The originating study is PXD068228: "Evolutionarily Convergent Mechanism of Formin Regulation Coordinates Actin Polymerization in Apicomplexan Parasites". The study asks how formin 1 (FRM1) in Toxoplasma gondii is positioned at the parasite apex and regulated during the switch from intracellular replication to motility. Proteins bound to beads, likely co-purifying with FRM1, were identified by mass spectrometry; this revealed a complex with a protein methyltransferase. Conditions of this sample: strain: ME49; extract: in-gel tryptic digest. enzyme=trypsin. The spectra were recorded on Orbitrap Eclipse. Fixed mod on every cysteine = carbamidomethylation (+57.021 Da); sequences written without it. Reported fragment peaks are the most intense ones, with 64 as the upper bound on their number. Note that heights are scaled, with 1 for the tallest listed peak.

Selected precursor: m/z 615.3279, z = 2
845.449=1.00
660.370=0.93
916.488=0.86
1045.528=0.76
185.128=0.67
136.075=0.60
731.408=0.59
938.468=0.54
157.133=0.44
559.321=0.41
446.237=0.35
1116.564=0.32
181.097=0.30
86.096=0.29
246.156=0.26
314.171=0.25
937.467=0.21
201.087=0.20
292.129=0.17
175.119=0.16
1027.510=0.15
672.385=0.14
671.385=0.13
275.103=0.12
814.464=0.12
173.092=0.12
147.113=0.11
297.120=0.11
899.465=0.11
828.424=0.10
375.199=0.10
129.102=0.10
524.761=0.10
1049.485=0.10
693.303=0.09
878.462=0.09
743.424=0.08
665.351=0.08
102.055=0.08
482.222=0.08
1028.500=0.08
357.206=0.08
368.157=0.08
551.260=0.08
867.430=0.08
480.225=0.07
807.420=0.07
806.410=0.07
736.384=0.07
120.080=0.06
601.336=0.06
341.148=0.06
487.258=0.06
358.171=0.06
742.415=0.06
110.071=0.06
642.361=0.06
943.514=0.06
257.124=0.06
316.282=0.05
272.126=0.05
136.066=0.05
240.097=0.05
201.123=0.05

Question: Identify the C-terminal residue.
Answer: Arginine, written R.

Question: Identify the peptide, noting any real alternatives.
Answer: LAEANATLAEAR
Assignment confidence: 99%

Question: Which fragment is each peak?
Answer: {"y1 +R": 175.119, "y2 +A": 246.156, "y3 +E": 375.199, "y4 +A": 446.237, "y5 +L": 559.321, "y6 +T": 660.370, "y7 +A": 731.408, "y8 +N": 845.449, "y9 +A": 916.488, "y10 +E": 1045.528, "y11 +A": 1116.564, "b2 +LA": 185.128, "b3 +E": 314.171, "y3-17": 358.171, "y6-18": 642.361, "y8-17": 828.424, "y9-17": 899.465, "y10-18": 1027.510, "y10-17": 1028.500, "b5-17": 482.222, "a2": 157.133, "AT internal": 173.092, "AE internal": 201.087, "ANA internal": 257.124, "AEA internal": 272.126, "imm(L/I)": 86.096, "imm(E)": 102.055}

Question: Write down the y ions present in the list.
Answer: y1, y2, y3, y4, y5, y6, y7, y8, y9, y10 and y11.

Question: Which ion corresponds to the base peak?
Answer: That peak, m/z 845.449, is y8: the last 8 residues (NATLAEAR), charge 1+.

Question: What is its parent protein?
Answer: PLU-1 family protein (TGME49_253750, S8F7G4), residues 4778 to 4789.

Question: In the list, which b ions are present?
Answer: b2 and b3.